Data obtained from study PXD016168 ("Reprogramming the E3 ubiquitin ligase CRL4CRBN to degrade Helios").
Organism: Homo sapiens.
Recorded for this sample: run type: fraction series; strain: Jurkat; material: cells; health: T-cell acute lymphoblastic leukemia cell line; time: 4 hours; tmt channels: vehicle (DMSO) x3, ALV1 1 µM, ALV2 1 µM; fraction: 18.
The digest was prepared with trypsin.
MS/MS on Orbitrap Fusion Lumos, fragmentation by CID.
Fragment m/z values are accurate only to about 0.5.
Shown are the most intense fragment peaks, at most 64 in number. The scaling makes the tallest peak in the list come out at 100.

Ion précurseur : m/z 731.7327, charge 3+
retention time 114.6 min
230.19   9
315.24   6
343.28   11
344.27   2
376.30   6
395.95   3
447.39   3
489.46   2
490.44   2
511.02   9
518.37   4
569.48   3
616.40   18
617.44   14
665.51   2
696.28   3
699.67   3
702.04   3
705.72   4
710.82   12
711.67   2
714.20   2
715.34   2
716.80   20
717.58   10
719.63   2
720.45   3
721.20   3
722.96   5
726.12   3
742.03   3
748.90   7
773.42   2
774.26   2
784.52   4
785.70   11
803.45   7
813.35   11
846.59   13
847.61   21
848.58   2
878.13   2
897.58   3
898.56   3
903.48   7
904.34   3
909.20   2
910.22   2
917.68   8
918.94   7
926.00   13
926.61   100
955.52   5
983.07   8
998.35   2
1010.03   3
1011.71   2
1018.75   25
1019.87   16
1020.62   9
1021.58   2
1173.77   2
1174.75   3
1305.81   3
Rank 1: (tmt)-LPETNLFETEET(fo)RK(tmt), 75% or (tmt)-LPETNLFET(fo)EETRK(tmt), 10% or none of these, 15%
Observed mass: 2192.176 Da
Fragment matches (first sequence): a1 (315.24), b1 (343.28), y1 (376.30), y4++ (395.95), y6++ (511.02), b3 (569.48), y9++ (705.72), b5 (784.52), y11++ (813.35), b6 (897.58), y13++ (926.00), y6 (1020.62), y6 M+1 (1021.58), b8 (1173.77)